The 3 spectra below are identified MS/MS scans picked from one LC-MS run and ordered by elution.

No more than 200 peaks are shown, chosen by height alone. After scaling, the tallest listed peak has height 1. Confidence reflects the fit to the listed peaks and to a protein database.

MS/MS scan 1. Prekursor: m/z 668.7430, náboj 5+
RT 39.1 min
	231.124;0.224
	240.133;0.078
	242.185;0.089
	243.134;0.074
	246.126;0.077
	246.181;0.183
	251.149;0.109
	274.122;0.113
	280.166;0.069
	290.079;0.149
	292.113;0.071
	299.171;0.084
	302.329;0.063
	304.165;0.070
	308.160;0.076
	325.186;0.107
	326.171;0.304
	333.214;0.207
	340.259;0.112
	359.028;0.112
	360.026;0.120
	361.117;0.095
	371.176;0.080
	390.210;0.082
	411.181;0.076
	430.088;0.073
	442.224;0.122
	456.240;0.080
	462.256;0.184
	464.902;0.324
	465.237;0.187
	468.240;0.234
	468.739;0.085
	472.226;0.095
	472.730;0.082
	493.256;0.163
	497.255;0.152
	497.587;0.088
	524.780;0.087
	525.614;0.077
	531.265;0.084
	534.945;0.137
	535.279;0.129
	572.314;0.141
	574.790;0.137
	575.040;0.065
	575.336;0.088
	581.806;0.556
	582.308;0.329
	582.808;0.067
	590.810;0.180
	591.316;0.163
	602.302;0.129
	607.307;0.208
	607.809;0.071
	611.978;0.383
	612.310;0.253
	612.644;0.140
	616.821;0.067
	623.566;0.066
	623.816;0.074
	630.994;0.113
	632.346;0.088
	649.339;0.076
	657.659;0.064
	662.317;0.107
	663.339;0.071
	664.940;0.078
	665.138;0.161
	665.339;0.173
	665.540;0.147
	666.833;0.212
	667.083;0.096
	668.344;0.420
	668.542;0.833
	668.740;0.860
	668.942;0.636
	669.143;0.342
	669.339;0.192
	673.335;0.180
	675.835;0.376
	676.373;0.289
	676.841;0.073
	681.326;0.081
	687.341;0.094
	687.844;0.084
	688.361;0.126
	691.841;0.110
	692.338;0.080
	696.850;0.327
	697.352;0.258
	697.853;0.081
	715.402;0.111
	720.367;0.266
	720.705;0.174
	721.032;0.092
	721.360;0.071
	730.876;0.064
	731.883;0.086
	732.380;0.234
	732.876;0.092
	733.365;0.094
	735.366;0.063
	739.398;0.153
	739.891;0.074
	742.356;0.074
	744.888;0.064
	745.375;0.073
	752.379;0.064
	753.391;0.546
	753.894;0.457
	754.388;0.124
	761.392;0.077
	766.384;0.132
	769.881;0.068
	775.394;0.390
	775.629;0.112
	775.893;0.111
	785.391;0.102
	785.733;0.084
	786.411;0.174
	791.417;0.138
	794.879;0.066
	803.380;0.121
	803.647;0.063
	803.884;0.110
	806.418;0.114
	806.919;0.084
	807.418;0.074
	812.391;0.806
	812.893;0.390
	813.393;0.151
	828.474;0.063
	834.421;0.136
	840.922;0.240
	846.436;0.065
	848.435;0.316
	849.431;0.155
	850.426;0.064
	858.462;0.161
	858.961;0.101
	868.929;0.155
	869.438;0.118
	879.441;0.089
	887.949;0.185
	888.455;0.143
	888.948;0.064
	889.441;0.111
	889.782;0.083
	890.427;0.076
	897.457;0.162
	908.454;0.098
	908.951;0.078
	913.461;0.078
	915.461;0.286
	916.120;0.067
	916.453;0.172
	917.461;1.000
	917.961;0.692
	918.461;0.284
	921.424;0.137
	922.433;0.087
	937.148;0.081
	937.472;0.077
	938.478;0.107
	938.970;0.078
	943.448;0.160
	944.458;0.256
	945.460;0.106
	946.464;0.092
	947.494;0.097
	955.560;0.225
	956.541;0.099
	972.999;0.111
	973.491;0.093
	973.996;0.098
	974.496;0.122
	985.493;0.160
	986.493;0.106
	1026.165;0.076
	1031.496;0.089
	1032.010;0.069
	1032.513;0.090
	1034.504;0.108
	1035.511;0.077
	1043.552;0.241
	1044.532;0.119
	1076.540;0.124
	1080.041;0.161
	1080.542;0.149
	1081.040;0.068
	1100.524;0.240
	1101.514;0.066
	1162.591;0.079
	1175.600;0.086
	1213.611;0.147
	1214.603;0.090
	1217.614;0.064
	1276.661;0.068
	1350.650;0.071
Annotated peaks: 246.18 [y(2)], 333.21 [y(3)], 462.26 [y(4)], 575.34 [y(5)], 791.42 [y(7)], 848.44 [y(8)], 985.49 [y(9)], 493.26 [y(9) 2+], 1100.52 [y(10)], 1213.61 [y(11)], 607.31 [y(11) 2+], 1350.65 [y(12)], 675.84 [y(12) 2+], 732.38 [y(13) 2+], 812.39 [y(14) 2+], 868.93 [y(15) 2+], 917.46 [y(16) 2+], 611.98 [y(16) 3+], 1080.04 [y(19) 2+], 720.37 [y(19) 3+], 242.19 [b(2)], 531.27 [b(4)], 602.30 [b(5)], 673.34 [b(6)], 786.41 [b(7)], 915.46 [b(8)], 1043.55 [b(9)], 590.81 [b(10) 2+], 696.85 [b(12) 2+], 464.90 [b(12) 3+], 753.39 [b(13) 2+], 534.95 [b(14) 3+], 858.46 [b(15) 2+], 938.48 [b(16) 2+], 666.83 [y(12)-H2O 2+], 803.38 [y(14)-H2O 2+], 908.45 [y(16)-H2O 2+], 897.46 [b(8)-H2O], 1162.59 [b(10)-H2O], 581.81 [b(10)-H2O 2+], 744.89 [b(13)-NH3 2+], 664.94 [p-H2O 5+], 665.14 [p-NH3 5+], 668.54 [p 5+], 243.13 [int LE], 246.13 [int LC[Carbamidomethyl]-CO], 251.15 [int IH], 274.12 [int LC[Carbamidomethyl]], 290.08 [int C[Carbamidomethyl]E], 326.17 [int PDI], 361.12 [int C[Carbamidomethyl]EA], 371.18 [int PIC[Carbamidomethyl]], 411.18 [int C[Carbamidomethyl]IH], 465.24 [b(12) 3+ isotope], 535.28 [b(14) 3+ isotope], 582.31 [b(10)-H2O 2+ isotope], 582.81 [b(10)-H2O 2+ 2nd isotope], 591.32 [b(10) 2+ isotope], 607.81 [y(11) 2+ isotope], 612.31 [y(16) 3+ isotope], 612.64 [y(16) 3+ 2nd isotope], 665.34 [p-NH3 5+ isotope], 665.54 [p-NH3 5+ 2nd isotope], 668.74 [p 5+ isotope], 668.94 [p 5+ 2nd isotope], 669.14 [p 5+ 3rd isotope], 697.35 [b(12) 2+ isotope], 697.85 [b(12) 2+ 2nd isotope], 720.71 [y(19) 3+ isotope], 732.88 [y(13) 2+ isotope], 753.89 [b(13) 2+ isotope], 803.88 [y(14)-H2O 2+ isotope], 812.89 [y(14) 2+ isotope], 813.39 [y(14) 2+ 2nd isotope], 849.43 [y(8) isotope], 858.96 [b(15) 2+ isotope], 869.44 [y(15) 2+ isotope], 908.95 [y(16)-H2O 2+ isotope], 917.96 [y(16) 2+ isotope], 918.46 [y(16) 2+ 2nd isotope], 986.49 [y(9) isotope], 1080.54 [y(19) 2+ isotope], 1081.04 [y(19) 2+ 2nd isotope]
Likeliest peptide: KLC[Carbamidomethyl]EAALEKHPDIPIC[Carbamidomethyl]IHLDHGDTLESVK picked at isotope +1 (prob. 0.99)
Calculated mass: 3337.6799 Da
Share of listed intensity explained: 60%

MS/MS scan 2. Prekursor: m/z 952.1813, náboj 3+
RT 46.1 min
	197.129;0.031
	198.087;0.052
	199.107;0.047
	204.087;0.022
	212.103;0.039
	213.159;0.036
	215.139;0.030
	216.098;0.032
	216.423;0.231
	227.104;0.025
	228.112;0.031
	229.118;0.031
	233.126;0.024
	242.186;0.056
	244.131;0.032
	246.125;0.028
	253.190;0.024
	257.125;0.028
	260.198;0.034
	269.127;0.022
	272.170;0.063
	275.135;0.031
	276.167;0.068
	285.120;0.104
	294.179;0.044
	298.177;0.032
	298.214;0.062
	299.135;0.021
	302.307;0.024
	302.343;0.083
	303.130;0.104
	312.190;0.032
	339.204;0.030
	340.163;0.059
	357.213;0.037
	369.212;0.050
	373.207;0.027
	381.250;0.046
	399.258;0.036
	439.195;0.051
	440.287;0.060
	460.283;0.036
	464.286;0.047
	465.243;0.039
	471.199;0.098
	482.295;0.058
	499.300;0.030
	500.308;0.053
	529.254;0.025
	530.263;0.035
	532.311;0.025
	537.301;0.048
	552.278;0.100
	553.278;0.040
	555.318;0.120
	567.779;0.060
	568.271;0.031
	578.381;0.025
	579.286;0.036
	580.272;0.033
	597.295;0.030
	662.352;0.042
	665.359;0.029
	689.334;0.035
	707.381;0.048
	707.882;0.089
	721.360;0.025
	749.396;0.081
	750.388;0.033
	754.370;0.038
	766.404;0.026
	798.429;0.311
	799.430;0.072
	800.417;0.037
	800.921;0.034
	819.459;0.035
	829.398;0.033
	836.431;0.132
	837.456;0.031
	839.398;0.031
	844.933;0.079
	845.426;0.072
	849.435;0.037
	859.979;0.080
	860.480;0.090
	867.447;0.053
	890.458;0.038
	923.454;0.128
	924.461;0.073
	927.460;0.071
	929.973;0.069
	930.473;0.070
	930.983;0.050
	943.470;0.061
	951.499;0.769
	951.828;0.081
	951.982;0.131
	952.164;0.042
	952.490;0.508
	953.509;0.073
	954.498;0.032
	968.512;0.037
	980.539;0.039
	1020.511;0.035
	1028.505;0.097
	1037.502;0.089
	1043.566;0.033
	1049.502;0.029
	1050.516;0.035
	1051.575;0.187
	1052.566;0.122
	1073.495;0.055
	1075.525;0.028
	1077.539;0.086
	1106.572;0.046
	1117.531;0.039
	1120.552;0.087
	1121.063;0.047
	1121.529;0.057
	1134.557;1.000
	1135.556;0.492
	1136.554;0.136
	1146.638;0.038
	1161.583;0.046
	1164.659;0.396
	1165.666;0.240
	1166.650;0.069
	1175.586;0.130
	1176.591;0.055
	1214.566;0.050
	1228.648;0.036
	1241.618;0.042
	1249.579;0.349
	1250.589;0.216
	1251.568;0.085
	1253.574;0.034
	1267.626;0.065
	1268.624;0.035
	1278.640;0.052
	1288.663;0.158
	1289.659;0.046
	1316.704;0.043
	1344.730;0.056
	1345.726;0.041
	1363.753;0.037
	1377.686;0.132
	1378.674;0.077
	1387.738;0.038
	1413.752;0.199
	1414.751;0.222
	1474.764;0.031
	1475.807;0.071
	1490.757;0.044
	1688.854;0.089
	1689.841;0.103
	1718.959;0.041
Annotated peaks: 276.17 [y(2)], 460.28 [y(4)], 662.35 [y(6)], 749.40 [y(7)], 836.43 [y(8)], 923.45 [y(9)], 1037.50 [y(10)], 1134.56 [y(11)], 567.78 [y(11) 2+], 1249.58 [y(12)], 1377.69 [y(13)], 689.33 [y(13) 2+], 1490.76 [y(14)], 1688.85 [y(16)], 844.93 [y(16) 2+], 1120.55 [y(21) 2+], 298.21 [b(3)], 399.26 [b(4)], 500.31 [b(5)], 1051.58 [b(10)], 1164.66 [b(11)], 1718.96 [b(16)], 859.98 [b(16) 2+], 1117.53 [y(11)-NH3], 381.25 [b(4)-H2O], 482.30 [b(5)-H2O], 819.46 [b(8)-H2O], 1146.64 [b(11)-H2O], 1344.73 [b(13)-H2O], 1043.57 [b(20)-H2O 2+], 197.13 [int LT-H2O], 199.11 [int PT], 212.10 [int PN], 213.16 [int VL], 215.14 [int LT], 242.19 [int IK], 244.13 [int KD], 294.18 [int LPT-H2O], 299.14 [int PNS], 312.19 [int LPT], 357.21 [int IKD], 439.20 [int SHDV], 440.29 [int PTIK], 465.24 [int HDVL], 860.48 [b(16) 2+ isotope], 924.46 [y(9) isotope], 1121.06 [y(21) 2+ isotope], 1135.56 [y(11) isotope], 1136.55 [y(11) 2nd isotope], 1165.67 [b(11) isotope], 1250.59 [y(12) isotope], 1345.73 [b(13)-H2O isotope]
Likeliest peptide: LALTTLSHDVLPTIKDPNSSSAMAITR picked at isotope +2 (prob. 0.99)
Calculated mass: 2851.5113 Da
Share of listed intensity explained: 43%

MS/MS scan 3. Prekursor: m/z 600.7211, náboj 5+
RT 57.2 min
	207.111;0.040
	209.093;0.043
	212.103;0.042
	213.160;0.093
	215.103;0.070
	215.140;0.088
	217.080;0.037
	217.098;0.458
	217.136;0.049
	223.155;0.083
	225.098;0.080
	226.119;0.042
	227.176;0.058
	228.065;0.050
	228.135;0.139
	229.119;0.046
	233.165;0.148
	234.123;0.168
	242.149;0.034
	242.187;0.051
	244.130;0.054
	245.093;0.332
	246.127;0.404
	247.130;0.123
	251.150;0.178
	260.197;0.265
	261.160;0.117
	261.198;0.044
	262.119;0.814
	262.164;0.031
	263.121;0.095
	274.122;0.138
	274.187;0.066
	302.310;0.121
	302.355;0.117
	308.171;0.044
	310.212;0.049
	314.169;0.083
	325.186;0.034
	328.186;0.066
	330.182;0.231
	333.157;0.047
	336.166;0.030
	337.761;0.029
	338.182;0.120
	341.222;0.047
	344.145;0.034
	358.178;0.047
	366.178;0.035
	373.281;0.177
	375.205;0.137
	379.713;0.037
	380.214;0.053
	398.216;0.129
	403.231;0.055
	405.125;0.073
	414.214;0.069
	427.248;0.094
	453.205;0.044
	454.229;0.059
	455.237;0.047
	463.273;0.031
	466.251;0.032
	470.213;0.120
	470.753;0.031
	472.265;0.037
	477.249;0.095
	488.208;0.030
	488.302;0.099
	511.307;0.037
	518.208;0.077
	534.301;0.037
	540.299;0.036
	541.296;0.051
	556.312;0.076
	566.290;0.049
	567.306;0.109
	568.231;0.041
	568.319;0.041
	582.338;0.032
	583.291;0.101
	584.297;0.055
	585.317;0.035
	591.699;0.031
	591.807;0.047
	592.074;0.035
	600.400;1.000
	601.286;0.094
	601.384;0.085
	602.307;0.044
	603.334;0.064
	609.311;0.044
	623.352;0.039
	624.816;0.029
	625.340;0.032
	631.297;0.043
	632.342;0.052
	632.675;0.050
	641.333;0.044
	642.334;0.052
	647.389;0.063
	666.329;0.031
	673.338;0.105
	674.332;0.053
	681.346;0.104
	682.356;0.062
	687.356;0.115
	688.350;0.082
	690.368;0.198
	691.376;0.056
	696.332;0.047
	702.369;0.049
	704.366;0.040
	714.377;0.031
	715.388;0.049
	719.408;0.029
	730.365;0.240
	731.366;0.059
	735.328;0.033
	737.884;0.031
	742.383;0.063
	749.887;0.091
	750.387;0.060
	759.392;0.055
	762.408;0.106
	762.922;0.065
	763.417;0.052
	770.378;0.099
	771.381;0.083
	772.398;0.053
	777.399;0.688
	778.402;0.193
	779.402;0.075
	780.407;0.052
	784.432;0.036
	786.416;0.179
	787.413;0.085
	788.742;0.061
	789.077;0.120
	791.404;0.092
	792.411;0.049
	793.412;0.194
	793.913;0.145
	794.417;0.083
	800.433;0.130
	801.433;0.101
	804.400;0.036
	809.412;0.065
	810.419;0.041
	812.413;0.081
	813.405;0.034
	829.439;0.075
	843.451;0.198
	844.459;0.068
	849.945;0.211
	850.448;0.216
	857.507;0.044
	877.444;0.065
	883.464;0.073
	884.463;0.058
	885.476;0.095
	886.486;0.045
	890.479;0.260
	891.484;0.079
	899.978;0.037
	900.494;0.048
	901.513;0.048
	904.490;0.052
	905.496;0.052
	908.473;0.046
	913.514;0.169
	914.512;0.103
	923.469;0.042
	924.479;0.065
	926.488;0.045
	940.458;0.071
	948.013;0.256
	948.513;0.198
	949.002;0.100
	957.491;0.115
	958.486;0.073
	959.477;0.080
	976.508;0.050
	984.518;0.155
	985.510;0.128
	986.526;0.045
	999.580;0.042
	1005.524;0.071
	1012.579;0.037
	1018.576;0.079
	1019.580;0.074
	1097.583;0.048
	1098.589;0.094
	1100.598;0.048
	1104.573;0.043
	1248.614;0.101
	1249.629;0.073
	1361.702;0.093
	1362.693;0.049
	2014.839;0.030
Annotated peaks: 260.20 [y(2)], 373.28 [y(3)], 488.30 [y(4)], 603.33 [y(5)], 690.37 [y(6)], 777.40 [y(7)], 890.48 [y(8)], 1018.58 [y(9)], 567.31 [y(10) 2+], 1248.61 [y(11)], 624.82 [y(11) 2+], 1361.70 [y(12)], 749.89 [y(13) 2+], 793.41 [y(14) 2+], 849.95 [y(15) 2+], 948.01 [y(17) 2+], 632.34 [y(17) 3+], 788.74 [y(21) 3+], 262.12 [b(2)], 375.21 [b(3)], 829.44 [b(7)], 976.51 [b(8)], 1104.57 [b(9)], 242.19 [y(2)-H2O], 585.32 [y(5)-H2O], 673.34 [y(6)-NH3], 759.39 [y(7)-H2O], 245.09 [b(2)-NH3], 358.18 [b(3)-NH3], 812.41 [b(7)-NH3], 959.48 [b(8)-NH3], 642.33 [b(11)-NH3 2+], 742.38 [b(13)-NH3 2+], 924.48 [b(16)-H2O 2+], 234.12 [a(2)], 948.51 [a(8)], 213.16 [int VL], 223.16 [int LH-CO], 225.10 [int SH], 226.12 [int QP], 227.18 [int IL], 228.14 [int NI], 229.12 [int LD], 233.17 [int IF-CO], 244.13 [int DK], 251.15 [int LH], 261.16 [int IF], 308.17 [int LHG], 310.21 [int PVL], 325.19 [int QPV], 333.16 [int GFQ], 338.18 [int LSH], 344.15 [int LDD], 366.18 [int HLD], 398.22 [int FLH], 405.13 [int SSDD], 455.24 [int FLHG], 470.21 [int HGFQ], 534.30 [int PVLSH], 647.39 [int PVLSHL], 261.20 [y(2) isotope], 262.16 [int IF isotope], 263.12 [b(2) isotope], 632.68 [y(17) 3+ isotope], 691.38 [y(6) isotope], 750.39 [y(13) 2+ isotope], 778.40 [y(7) isotope], 779.40 [y(7) 2nd isotope], 780.41 [y(7) 3rd isotope], 789.08 [y(21) 3+ isotope], 793.91 [y(14) 2+ isotope], 794.42 [y(14) 2+ 2nd isotope], 850.45 [y(15) 2+ isotope], 891.48 [y(8) isotope], 1019.58 [y(9) isotope]
Likeliest peptide: FNIFLHGFQPVLSHLDDKLSSDDILK picked at isotope +1 (prob. 0.99)
Calculated mass: 2997.5600 Da
Share of listed intensity explained: 47%

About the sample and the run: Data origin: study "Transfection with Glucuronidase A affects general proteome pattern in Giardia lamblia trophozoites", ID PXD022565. Organism(s): Giardia duodenalis assemblage B. Sample details: strain: WBC6; material: trophozoites; genotype: wild type (untransfected); medium: modified TYI-S-33. Digestion of the proteins employed trypsin. Instrument: Q Exactive HF, HCD.